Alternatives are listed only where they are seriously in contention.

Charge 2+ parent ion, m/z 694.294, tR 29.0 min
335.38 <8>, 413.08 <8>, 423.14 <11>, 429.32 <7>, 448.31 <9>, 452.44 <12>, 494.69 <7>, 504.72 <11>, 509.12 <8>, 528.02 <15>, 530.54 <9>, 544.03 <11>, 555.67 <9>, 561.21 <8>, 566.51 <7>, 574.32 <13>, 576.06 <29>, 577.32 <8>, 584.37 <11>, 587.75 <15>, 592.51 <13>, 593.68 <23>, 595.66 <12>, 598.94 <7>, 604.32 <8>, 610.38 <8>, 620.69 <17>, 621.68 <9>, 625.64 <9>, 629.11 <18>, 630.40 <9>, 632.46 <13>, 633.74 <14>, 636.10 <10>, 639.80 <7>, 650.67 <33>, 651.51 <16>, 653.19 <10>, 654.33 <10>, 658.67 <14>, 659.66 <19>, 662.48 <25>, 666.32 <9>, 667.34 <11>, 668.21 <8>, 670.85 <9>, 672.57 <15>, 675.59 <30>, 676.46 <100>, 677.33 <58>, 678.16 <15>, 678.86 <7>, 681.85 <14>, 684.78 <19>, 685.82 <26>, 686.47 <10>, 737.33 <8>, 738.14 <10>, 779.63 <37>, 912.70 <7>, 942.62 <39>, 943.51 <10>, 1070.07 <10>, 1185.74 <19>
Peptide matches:
- MADQYQM(+15.99)EVEK (firm, 99%)
Mods: oxidation on M7; Chemical formula: C57H90N14O22S2; Explained intensity: 16%; Bond coverage: 5 of 10; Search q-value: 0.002; From protein: Trigger factor (tig, A0A1M6FL79); Taxon: Butyrivibrio fibrisolvens; Measured neutral mass: 1386.573 Da; Residues whose order the peaks leave open: D3-Q4, M7-K11
Annotation:
b4-NH3	429.32
y9++	593.68
y10++	629.11
b6	737.33
y6	779.63
y7	942.62
y7 iso1	943.51
y9	1185.74

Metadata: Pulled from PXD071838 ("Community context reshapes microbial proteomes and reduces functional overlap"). Proteins were cut into peptides with trypsin. Fragmentation: CID. Fragment masses are of low resolution, good to about 0.5 m/z.